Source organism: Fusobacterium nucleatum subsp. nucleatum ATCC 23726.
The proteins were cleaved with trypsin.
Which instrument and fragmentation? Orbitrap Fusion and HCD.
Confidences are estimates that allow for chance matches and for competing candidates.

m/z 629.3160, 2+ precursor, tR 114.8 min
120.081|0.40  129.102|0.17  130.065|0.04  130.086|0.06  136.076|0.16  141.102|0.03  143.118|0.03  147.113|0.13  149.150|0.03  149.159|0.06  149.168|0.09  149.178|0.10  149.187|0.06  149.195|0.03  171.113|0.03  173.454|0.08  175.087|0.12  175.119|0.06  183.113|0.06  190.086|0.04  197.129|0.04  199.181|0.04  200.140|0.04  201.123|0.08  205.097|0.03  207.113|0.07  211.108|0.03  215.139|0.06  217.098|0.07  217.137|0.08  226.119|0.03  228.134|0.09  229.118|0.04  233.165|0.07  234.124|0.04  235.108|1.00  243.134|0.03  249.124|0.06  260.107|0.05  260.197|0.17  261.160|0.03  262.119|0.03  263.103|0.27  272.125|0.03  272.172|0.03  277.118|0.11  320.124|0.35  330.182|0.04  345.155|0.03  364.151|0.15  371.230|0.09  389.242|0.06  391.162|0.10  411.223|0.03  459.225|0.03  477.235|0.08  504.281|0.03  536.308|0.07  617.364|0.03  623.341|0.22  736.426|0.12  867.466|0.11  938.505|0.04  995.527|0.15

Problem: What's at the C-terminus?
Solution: Lysine, K.

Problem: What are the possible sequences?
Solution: DFGAMISFELK (confidence 99%)

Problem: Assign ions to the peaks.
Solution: 235.108 -> a2, 120.081 -> imm F, 320.124 -> b3, 263.103 -> b2, 623.341 -> y5, 129.102 -> y1-H2O, 260.197 -> y2, 364.151 -> int. SFE, 995.527 -> y9, 147.113 -> y1, 736.426 -> y6, 277.118 -> int. FE, 867.466 -> y7, 391.162 -> b4, 371.230 -> y3-H2O, 477.235 -> int. ISFE, 201.123 -> int. IS, 536.308 -> y4, 183.113 -> int. IS-H2O, 130.086 -> y1-NH3, 249.124 -> int. FE-CO, 389.242 -> y3, 215.139 -> int. EL-CO, 260.107 -> int. GAM, 938.505 -> y8, 243.134 -> int. EL, 205.097 -> int. FG